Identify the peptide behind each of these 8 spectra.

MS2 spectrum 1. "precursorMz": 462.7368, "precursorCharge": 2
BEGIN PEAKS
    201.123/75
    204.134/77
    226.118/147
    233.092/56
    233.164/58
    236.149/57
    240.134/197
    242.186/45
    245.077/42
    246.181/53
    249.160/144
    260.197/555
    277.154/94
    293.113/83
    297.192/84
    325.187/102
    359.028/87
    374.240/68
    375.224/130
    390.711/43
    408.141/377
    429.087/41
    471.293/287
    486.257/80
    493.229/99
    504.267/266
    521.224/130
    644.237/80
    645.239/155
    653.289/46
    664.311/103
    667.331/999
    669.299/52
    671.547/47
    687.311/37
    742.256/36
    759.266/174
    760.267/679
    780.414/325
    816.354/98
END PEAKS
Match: GSLYEDIK (high)
Molecular formula: C41H65N9O15
Fragment matches: 201.12 is int(SL), 240.13 is b3-H2O, 242.19 is y2-H2O, 245.08 is int(ED), 249.16 is int(LY-CO), 260.20 is y2, 277.15 is int(LY), 293.11 is int(YE), 375.22 is y3, 390.71 is y6++, 408.14 is int(YED), 486.26 is y4-H2O, 493.23 is int(SLYE), 504.27 is y4, 521.22 is int(LYED), 667.33 is y5, 780.41 is y6

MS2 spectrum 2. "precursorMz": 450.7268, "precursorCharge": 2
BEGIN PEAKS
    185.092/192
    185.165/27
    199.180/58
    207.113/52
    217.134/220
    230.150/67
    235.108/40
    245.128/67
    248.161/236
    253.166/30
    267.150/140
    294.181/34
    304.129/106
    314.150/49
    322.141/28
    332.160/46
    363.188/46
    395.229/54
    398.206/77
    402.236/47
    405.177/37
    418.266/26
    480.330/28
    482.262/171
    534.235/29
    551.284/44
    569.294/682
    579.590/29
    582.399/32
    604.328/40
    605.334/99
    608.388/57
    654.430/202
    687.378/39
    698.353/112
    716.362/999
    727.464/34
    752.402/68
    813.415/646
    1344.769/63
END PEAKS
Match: SPFSSFTK (high)
Molecular formula: C42H61N9O13
Fragment matches: 185.09 is b2, 207.11 is int(FS-CO), 217.13 is int(PF-CO), 230.15 is y2-H2O, 235.11 is int(FS), 245.13 is int(PF), 248.16 is y2, 304.13 is int(FSS-H2O), 314.15 is b3-H2O, 322.14 is int(FSS), 332.16 is b3, 395.23 is y3, 398.21 is y7-H2O++, 482.26 is y4, 551.28 is y5-H2O, 569.29 is y5, 698.35 is y6-H2O, 716.36 is y6, 813.42 is y7

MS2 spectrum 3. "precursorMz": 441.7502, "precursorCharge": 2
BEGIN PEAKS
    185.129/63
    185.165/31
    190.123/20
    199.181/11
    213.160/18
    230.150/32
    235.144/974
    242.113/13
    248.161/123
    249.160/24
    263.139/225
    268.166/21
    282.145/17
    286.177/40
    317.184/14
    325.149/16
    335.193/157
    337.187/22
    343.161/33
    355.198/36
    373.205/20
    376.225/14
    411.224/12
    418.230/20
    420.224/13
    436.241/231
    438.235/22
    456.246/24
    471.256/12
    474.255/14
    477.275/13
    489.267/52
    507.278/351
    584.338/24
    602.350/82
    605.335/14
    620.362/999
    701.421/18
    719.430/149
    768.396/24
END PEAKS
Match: YVIATSTK (high)
Molecular formula: C40H67N9O13
Fragment matches: 185.13 is int(IA), 185.17 is int(VI-CO), 213.16 is int(VI), 230.15 is y2-H2O, 235.14 is a2, 248.16 is y2, 249.16 is y2 isotope, 263.14 is b2, 268.17 is int(IAT-H2O), 286.18 is int(IAT), 317.18 is y3-H2O, 335.19 is y3, 373.21 is int(IATS), 376.23 is b3, 418.23 is y4-H2O, 436.24 is y4, 489.27 is y5-H2O, 507.28 is y5, 602.35 is y6-H2O, 620.36 is y6, 701.42 is y7-H2O, 719.43 is y7

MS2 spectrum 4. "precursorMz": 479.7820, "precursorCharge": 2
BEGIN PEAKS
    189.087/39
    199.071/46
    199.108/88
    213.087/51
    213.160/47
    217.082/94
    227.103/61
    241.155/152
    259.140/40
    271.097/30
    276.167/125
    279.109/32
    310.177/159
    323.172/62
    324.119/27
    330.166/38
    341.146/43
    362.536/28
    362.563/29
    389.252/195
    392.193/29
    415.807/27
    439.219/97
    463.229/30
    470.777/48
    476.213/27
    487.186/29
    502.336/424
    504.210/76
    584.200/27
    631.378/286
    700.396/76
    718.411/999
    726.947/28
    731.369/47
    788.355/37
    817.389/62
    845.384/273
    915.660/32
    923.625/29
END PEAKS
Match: VVEELLTR (high)
Molecular formula: C42H75N11O14
Fragment matches: 259.14 is y2-NH3, 276.17 is y2, 310.18 is b3-H2O, 389.25 is y3, 439.22 is b4-H2O, 470.78 is prec-H2O++, 502.34 is y4, 631.38 is y5

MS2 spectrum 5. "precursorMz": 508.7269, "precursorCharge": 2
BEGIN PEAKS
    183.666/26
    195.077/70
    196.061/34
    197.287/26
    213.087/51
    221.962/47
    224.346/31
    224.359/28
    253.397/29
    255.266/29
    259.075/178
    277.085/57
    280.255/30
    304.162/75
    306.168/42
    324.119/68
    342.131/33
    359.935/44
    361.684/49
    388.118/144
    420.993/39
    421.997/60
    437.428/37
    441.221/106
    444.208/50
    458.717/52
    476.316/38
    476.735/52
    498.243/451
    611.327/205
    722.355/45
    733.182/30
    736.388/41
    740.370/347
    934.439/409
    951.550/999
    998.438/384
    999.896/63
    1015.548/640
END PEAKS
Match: EM[Oxidation]ELGHER (high)
Molecular formula: C40H65N13O16S
Fragment matches: 213.09 is b2-CH4SO, 259.08 is b2-H2O, 277.09 is b2, 304.16 is y2, 306.17 is y5++, 342.13 is b3-CH4SO, 361.68 is y6-H2O++, 388.12 is b3-H2O, 441.22 is y3, 444.21 is y7++, 476.74 is prec-CH4SO++, 498.24 is y4, 611.33 is y5, 722.36 is y6-H2O, 740.37 is y6

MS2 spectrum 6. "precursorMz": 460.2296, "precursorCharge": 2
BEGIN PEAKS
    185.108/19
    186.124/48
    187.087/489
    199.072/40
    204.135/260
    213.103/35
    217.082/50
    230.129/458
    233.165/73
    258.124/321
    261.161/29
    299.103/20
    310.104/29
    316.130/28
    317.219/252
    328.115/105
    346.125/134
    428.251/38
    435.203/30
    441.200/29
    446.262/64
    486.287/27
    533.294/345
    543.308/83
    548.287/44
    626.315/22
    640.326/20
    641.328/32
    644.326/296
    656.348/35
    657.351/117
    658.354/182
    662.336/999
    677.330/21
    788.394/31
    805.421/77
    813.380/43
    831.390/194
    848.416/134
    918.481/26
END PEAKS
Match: AWESELGK (high)
Molecular formula: C41H62N10O14
Fragment matches: 186.12 is y2-H2O, 199.07 is int(ES-H2O), 204.14 is y2, 217.08 is int(ES), 230.13 is a2, 258.12 is b2, 316.13 is int(WE), 317.22 is y3, 328.12 is int(ESE-H2O), 346.13 is int(ESE), 428.25 is y4-H2O, 446.26 is y4, 533.29 is y5, 644.33 is y6-H2O, 662.34 is y6, 831.39 is y7-NH3, 848.42 is y7

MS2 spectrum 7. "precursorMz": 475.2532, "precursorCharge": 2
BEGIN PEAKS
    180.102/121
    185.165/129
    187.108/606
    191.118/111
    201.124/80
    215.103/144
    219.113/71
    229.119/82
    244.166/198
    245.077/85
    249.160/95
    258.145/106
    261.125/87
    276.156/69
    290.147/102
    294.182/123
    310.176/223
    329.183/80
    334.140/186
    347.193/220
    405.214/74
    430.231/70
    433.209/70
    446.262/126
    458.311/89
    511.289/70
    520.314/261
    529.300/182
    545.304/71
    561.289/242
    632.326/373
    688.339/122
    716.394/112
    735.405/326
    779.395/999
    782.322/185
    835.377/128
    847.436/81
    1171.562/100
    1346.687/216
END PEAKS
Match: AVFADVAEK (high)
Molecular formula: C43H68N10O14
Fragment matches: 258.15 is y2-H2O, 276.16 is y2, 329.18 is y3-H2O, 334.14 is int(FAD), 347.19 is y3, 433.21 is int(VFAD), 446.26 is y4, 561.29 is y5, 632.33 is y6, 779.40 is y7

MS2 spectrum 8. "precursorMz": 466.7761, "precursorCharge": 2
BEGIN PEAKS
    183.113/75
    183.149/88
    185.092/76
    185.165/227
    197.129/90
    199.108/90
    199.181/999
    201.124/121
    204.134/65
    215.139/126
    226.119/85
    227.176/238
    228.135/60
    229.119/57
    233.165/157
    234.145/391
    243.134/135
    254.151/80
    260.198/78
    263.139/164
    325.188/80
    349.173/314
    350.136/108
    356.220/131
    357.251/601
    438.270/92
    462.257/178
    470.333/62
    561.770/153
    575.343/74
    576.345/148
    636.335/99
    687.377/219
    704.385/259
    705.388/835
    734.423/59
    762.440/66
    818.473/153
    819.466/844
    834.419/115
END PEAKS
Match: IGEYLPLK (high)
Molecular formula: C45H73N9O12
Fragment matches: 260.20 is y2, 350.14 is int(GEY), 357.25 is y3, 470.33 is y4, 762.44 is y6, 819.47 is y7

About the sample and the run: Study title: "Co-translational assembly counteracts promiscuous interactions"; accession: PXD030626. Species of origin: Saccharomyces cerevisiae. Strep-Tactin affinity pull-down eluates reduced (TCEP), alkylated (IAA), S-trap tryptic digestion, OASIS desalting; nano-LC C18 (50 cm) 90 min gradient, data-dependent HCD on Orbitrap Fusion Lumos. The proteins were cleaved with trypsin. The mass spectrometer used for acquisition was Orbitrap Fusion Lumos. Where isotope peaks gave a fragment's charge, it was converted to its singly charged m/z.